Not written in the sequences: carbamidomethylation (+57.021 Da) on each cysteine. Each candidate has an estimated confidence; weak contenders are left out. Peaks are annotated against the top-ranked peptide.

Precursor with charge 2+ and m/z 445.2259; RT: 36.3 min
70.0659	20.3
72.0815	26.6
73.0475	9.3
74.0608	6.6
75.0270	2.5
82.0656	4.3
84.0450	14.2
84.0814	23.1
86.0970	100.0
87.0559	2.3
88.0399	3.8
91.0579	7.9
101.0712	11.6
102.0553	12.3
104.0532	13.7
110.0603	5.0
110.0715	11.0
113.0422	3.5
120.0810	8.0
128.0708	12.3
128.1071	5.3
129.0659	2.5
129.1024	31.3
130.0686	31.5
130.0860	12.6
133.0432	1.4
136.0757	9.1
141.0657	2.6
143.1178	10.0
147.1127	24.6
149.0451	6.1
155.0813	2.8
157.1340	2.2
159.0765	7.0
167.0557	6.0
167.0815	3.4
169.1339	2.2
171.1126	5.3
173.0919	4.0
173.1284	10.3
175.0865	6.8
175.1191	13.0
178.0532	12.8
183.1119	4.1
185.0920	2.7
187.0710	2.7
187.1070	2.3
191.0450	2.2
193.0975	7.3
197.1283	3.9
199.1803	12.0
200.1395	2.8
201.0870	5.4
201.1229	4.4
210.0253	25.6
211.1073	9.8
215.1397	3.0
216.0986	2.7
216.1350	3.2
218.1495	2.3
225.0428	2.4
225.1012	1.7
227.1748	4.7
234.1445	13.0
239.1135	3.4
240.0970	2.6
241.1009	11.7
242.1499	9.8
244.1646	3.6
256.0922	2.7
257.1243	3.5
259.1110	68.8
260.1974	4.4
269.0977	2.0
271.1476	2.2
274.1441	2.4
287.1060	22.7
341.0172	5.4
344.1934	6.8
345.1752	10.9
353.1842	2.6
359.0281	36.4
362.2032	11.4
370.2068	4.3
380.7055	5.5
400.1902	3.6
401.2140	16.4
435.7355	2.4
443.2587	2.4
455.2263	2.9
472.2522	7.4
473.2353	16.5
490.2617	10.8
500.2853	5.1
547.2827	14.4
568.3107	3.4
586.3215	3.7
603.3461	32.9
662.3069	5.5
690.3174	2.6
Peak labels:
  147.1127 y1 +K
  234.1445 y2 +S
  362.2032 y3 +Q
  490.2617 y4 +Q
  603.3461 y5 +L
  287.1060 b2 +(+26.02)-EM
  400.1902 b3 +L
  129.1024 y1-H2O
  130.0860 y1-NH3
  216.1350 y2-H2O
  344.1934 y3-H2O
  345.1752 y3-NH3
  472.2522 y4-H2O
  473.2353 y4-NH3
  586.3215 y5-NH3
  269.0977 b2-H2O
  128.0708 a1
  259.1110 a2
  370.2068 internal-LQQ
  84.0450 imm E-H2O
  84.0814 imm K-NH3
  86.0970 imm L/I
  101.0712 imm Q
  102.0553 imm E
  104.0532 imm M
Best candidate: (+26.02)-EMLQQSK (very likely)
PTMs: an acetaldehyde adduct on the N-terminus
Theoretical neutral mass: 888.4375 Da
Bond coverage: 5 of 6
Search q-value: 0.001

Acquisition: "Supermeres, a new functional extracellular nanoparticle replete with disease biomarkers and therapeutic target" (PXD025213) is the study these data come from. The sample was taken from Homo sapiens. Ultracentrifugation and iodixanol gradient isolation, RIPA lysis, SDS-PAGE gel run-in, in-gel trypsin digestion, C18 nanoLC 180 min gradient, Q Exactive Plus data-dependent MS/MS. For digestion, trypsin was used. Mass spectrometer: Q Exactive Plus. Fragmentation method: HCD.